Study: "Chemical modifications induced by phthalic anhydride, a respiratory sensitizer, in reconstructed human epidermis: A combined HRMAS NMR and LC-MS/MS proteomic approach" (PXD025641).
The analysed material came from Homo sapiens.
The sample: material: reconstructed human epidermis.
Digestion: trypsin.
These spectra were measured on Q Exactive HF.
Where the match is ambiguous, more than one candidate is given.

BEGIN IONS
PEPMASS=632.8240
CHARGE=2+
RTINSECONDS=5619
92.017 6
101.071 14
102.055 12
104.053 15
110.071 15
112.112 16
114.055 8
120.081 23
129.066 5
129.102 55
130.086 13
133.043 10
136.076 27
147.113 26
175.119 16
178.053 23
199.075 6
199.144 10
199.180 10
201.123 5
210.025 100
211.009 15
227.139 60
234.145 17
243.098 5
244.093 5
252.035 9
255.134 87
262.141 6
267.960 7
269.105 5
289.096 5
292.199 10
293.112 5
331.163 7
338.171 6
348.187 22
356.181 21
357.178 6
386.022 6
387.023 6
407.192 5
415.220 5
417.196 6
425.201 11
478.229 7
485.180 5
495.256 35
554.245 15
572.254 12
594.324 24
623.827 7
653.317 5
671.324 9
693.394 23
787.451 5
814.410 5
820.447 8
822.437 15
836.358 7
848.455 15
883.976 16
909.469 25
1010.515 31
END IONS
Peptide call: [Delta:H(2)C(2)]-LDTSEVVFNSK
How sure: 90%
Modifications: an acetaldehyde adduct on the N-terminus
Theoretical neutral mass: 1263.6347 Da
Mass error: -1.0 ppm
Matched intensity: 59%
Backbone bonds with an ion: 9 of 10
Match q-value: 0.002
Source protein: Galectin-7 (LGALS7, P47929)
Organism: Homo sapiens
Peak assignments: 147.113 [y1], 234.145 [y2], 348.187 [y3], 495.256 [y4], 594.324 [y5], 693.394 [y6], 822.437 [y7], 909.469 [y8], 1010.515 [y9], 255.134 [b2], 356.181 [b3], 572.254 [b5], 671.324 [b6], 129.102 [y1-H2O], 130.086 [y1-NH3], 331.163 [y3-NH3], 478.229 [y4-NH3], 338.171 [b3-H2O], 425.201 [b4-H2O], 554.245 [b5-H2O], 653.317 [b6-H2O], 112.112 [a1], 227.139 [a2], 199.144 [int VV], 415.220 [int SEVV], 417.196 [int TSEV], 102.055 [immonium E], 120.081 [immonium F]